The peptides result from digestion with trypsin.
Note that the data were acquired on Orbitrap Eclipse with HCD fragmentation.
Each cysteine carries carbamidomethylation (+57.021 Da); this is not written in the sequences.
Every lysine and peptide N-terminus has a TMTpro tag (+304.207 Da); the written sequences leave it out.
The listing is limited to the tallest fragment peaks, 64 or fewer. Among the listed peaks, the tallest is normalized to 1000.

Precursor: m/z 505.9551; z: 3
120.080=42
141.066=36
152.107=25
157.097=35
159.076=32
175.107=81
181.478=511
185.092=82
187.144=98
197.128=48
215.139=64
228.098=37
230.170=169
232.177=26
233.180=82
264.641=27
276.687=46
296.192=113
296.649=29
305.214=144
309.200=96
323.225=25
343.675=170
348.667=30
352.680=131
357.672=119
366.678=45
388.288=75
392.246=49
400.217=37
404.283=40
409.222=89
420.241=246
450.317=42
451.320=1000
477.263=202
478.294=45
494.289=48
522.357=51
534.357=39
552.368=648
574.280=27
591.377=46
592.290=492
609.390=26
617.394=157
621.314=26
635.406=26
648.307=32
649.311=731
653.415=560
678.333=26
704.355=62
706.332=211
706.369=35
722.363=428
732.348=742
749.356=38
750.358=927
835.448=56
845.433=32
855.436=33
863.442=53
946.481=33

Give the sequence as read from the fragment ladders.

For precursor m/z 505.9551 and charge 3+: neutral mass 1514.843 Da.

From the C-terminus, the y series, with water plus one proton (19.018) as its origin:
y1 451.320: +432.302 = K(+304.21)
y2 552.368: +101.048 = T
y3 653.415: +101.047 = T
Taking the last y ion from MH+ leaves 862.44 = residues not identified by this step

b ions in order from the N-terminus, measured from a proton (1.007):
b1 420.241: +419.234 = D with the terminal +304.21
b2 477.263: +57.022 = G
b3 592.290: +115.027 = D
b4 649.311: +57.021 = G
b5 750.358: +101.047 = T
b6 863.442: +113.084 = L/I
Gap from the last b ion to MH+ - H2O: 634.40 = residues not identified by this step

This spectrum was matched to DGDGTITTK, which has a computed mass of 1514.844 Da. The mass differences alone cannot distinguish L from I.

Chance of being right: 99%
Matched peaks: 451.32 y1, 750.36 b5, 732.35 b5-H2O, 649.31 b4, 552.37 y2, 653.42 y3, 592.29 b3, 722.36 a5, 420.24 b1, 477.26 b2, 305.21 whole tag, 187.14 TI-CO internal, 215.14 TI internal, 835.45 a6, 863.44 b6, 392.25 a1, 197.13 TI-H2O internal, 276.69 y2++, 534.36 y2-H2O, 141.07 GT-H2O internal, 946.48 b7-H2O, 845.43 b6-H2O, 159.08 GT internal, 574.28 b3-H2O, 635.41 y3-H2O, 621.31 a4